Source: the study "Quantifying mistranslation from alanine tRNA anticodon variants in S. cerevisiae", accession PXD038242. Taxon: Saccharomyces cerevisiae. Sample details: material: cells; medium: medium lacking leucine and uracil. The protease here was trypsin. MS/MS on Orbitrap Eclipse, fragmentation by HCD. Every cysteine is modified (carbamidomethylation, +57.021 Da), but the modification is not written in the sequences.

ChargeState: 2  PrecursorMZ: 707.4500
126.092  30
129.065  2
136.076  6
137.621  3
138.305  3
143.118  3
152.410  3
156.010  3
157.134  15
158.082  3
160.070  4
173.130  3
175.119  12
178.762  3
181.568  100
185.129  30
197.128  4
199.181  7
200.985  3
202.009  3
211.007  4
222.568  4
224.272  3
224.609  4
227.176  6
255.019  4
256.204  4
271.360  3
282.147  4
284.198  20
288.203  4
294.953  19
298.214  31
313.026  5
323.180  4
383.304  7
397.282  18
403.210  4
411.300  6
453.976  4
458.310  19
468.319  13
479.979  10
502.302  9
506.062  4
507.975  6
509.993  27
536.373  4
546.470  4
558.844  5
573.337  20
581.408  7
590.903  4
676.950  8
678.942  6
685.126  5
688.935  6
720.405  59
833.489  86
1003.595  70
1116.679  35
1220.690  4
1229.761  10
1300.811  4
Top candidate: LALLK[+42.0106]LFDK[+42.0106]LR
Estimated probability: 90%
Runners-up: -
Mods: acetylation on K5 and acetylation on K9
Chemical formula: C68H116N16O16
Theoretical neutral mass: 1412.8755 Da
Intensity explained: 65%
Backbone bonds with an ion: 10 of 10
From protein: DNA repair protein RAD5 (RAD5, P32849)
Protein positions: 338-348
Measured neutral mass: 1412.885 Da
What each peak is:
  175.119 y1+ +R
  288.203 y2+ +L
  458.310 y3+ +K[+42.0106]
  573.337 y4+ +D
  720.405 y5+ +F
  833.489 y6+ +L
  1003.595 y7+ +K[+42.0106]
  502.302 y7++
  1116.679 y8+ +L
  558.844 y8++
  1229.761 y9+ +L
  1300.811 y10+ +A
  185.129 b2+ +LA
  298.214 b3+ +L
  411.300 b4+ +L
  581.408 b5+ +K[+42.0106]
  157.134 a2+
  383.304 a4+
  199.181 int LL-CO
  227.176 int LL
  256.204 int LK[+42.0106]-CO
  284.198 int LK[+42.0106]
  397.282 int LLK[+42.0106]
  468.319 int ALLK[+42.0106]
  126.092 Imm-K(ac)-NH3
  143.118 Imm-K(ac)